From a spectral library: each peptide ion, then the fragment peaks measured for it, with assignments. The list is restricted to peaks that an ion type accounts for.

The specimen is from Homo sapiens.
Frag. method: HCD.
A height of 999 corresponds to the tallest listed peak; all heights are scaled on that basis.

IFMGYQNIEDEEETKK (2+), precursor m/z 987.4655
- m=1713.766 i=222 "y14"
- m=1582.724 i=478 "y13"
- m=1525.699 i=187 "y12"
- m=1362.645 i=414 "y11"
- m=1345.618 i=318 "y11-17"
- m=1344.642 i=113 "y11-18"
- m=1234.583 i=706 "y10"
- m=1217.554 i=131 "y10-17"
- m=1120.539 i=338 "y9"
- m=1007.456 i=848 "y8"
- m=989.441 i=165 "y8-18"
- m=978.958 i=163 "precursor-17^2+"
- m=967.475 i=106 "b8"
- m=930.922 i=258 "y15^2+"
- m=878.411 i=358 "y7"
- m=857.388 i=661 "y14^2+"
- m=854.388 i=105 "b7"
- m=848.874 i=160 "y14-17^2+"
- m=837.359 i=106 "b7-17"
- m=791.867 i=295 "y13^2+"
- m=763.381 i=385 "y6"
- m=673.312 i=126 "y11-17^2+"
- m=634.343 i=182 "y5"
- m=612.286 i=136 "b5"
- m=584.292 i=217 "a5"
- m=505.302 i=172 "y4"
- m=499.204 i=123 "internal FMGY"
- m=449.223 i=154 "b4"
- m=376.257 i=266 "y3"
- m=352.134 i=141 "internal MGY"
- m=336.138 i=119 "internal FMG"
- m=275.209 i=131 "y2"
- m=261.160 i=999 "b2"
- m=233.166 i=741 "a2"
- m=230.150 i=127 "internal TK"
- m=136.076 i=155 "immonium Y"
- m=129.103 i=190 "y1-18"
- m=120.081 i=227 "immonium F"
Certainty: 99%

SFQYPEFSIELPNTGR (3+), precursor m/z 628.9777
- m=1133.588 i=63 "y10"
- m=986.524 i=81 "y9"
- m=899.493 i=62 "y8"
- m=786.410 i=420 "y7"
- m=768.399 i=63 "y7-18"
- m=703.333 i=38 "internal PEFSIE"
- m=657.366 i=329 "y6"
- m=544.283 i=999 "y5"
- m=527.258 i=86 "y5-17"
- m=526.272 i=37 "y5-18"
- m=526.228 i=88 "b4"
- m=461.202 i=90 "internal PEFS"
- m=447.230 i=128 "y4"
- m=430.203 i=43 "y4-17"
- m=390.165 i=53 "internal YPE"
- m=374.170 i=133 "internal PEF"
- m=363.166 i=191 "b3"
- m=315.177 i=41 "y3-18"
- m=313.150 i=38 "internal PNT"
- m=272.645 i=193 "y5^2+"
- m=264.133 i=67 "y5-17^2+"
- m=263.639 i=37 "y5-18^2+"
- m=243.134 i=62 "internal IE"
- m=235.107 i=134 "b2"
- m=227.102 i=227 "internal PE"
- m=215.139 i=52 "internal IE-28"
- m=212.103 i=47 "internal PN"
- m=207.113 i=351 "a2"
- m=199.108 i=77 "internal PE-28"
- m=175.119 i=119 "y1"
- m=120.081 i=211 "immonium F"
Certainty: 99%

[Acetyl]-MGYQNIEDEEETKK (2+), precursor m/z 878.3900
- m=1362.655 i=244 "y11"
- m=1345.634 i=331 "y11-17"
- m=1234.597 i=791 "y10"
- m=1217.568 i=125 "y10-17"
- m=1120.547 i=408 "y9"
- m=1007.456 i=955 "y8"
- m=869.889 i=106 "precursor-17^2+"
- m=791.865 i=100 "y13^2+"
- m=763.380 i=310 "y6"
- m=749.331 i=358 "b6"
- m=681.823 i=124 "y11^2+"
- m=673.316 i=293 "y11-17^2+"
- m=672.825 i=106 "y11-18^2+"
- m=636.251 i=127 "b5"
- m=634.346 i=119 "y5"
- m=505.303 i=79 "y4"
- m=394.145 i=404 "b3"
- m=376.257 i=238 "y3"
- m=366.153 i=449 "a3"
- m=349.152 i=306 "internal GYQ"
- m=292.130 i=92 "internal YQ"
- m=243.111 i=66 "internal QN"
- m=231.081 i=277 "b2"
- m=230.150 i=63 "internal TK"
- m=221.093 i=140 "internal GY"
- m=193.098 i=573 "internal GY-28"
- m=174.059 i=86 "b1"
- m=147.114 i=60 "y1"
- m=136.076 i=999 "immonium Y"
- m=129.103 i=108 "y1-18"
Certainty: 90%

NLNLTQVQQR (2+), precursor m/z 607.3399
- m=986.543 i=999 "y8"
- m=969.515 i=180 "y8-17"
- m=872.499 i=536 "y7"
- m=759.415 i=935 "y6"
- m=658.368 i=360 "y5"
- m=556.316 i=30 "b5"
- m=530.307 i=212 "y4"
- m=484.770 i=68 "y8-18^2+"
- m=455.265 i=39 "b4"
- m=431.237 i=244 "y3"
- m=342.179 i=306 "b3"
- m=325.153 i=81 "b3-17"
- m=303.179 i=93 "y2"
- m=286.152 i=29 "y2-17"
- m=228.135 i=689 "b2"
- m=211.109 i=79 "b2-17"
- m=200.140 i=847 "a2"
- m=175.120 i=86 "y1"
Certainty: 99%

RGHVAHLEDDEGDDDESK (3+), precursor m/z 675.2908
- m=1253.429 i=112 "y11"
- m=1124.397 i=200 "y10"
- m=1009.362 i=144 "y9"
- m=894.332 i=94 "y8"
- m=771.448 i=75 "b7"
- m=765.292 i=186 "y7"
- m=716.318 i=101 "b13^2+"
- m=658.353 i=593 "b6"
- m=630.360 i=107 "a6"
- m=593.244 i=174 "y5"
- m=565.768 i=246 "b10^2+"
- m=521.294 i=996 "b5"
- m=508.258 i=231 "b9^2+"
- m=493.301 i=337 "a5"
- m=478.213 i=160 "y4"
- m=450.743 i=216 "b8^2+"
- m=450.257 i=273 "b4"
- m=422.263 i=207 "a4"
- m=386.222 i=207 "b7^2+"
- m=363.186 i=125 "y3"
- m=351.188 i=108 "b3"
- m=345.177 i=189 "y3-18"
- m=329.680 i=999 "b6^2+"
- m=251.150 i=93 "internal HL"
- m=234.145 i=322 "y2"
- m=147.113 i=102 "y1"
- m=130.087 i=92 "y1-17"
- m=129.102 i=182 "y1-18"
- m=110.072 i=428 "immonium H"
Certainty: 99%

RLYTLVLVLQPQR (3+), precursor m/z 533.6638
- m=1071.692 i=42 "b9"
- m=1043.693 i=24 "a9"
- m=958.610 i=349 "b8"
- m=952.593 i=40 "y8"
- m=930.617 i=107 "a8"
- m=859.542 i=788 "b7"
- m=853.527 i=340 "y7"
- m=831.547 i=135 "a7"
- m=746.457 i=987 "b6"
- m=740.443 i=530 "y6"
- m=723.417 i=27 "y6-17"
- m=718.462 i=172 "a6"
- m=647.389 i=680 "b5"
- m=641.374 i=999 "y5"
- m=624.349 i=41 "y5-17"
- m=619.393 i=99 "a5"
- m=528.290 i=491 "y4"
- m=516.294 i=45 "b4-18"
- m=511.264 i=136 "y4-17"
- m=510.279 i=106 "y4-18"
- m=430.275 i=78 "b7^2+"
- m=400.231 i=880 "y3"
- m=383.204 i=144 "y3-17"
- m=382.218 i=24 "y3-18"
- m=373.732 i=94 "b6^2+"
- m=321.191 i=32 "y5^2+"
- m=303.178 i=33 "y2"
- m=286.151 i=35 "y2-17"
- m=242.150 i=90 "internal LQ"
- m=226.119 i=43 "internal QP"
- m=213.160 i=105 "internal LV"
- m=200.619 i=48 "y3^2+"
- m=185.165 i=147 "internal LV-28"
- m=175.119 i=159 "y1"
Certainty: 99%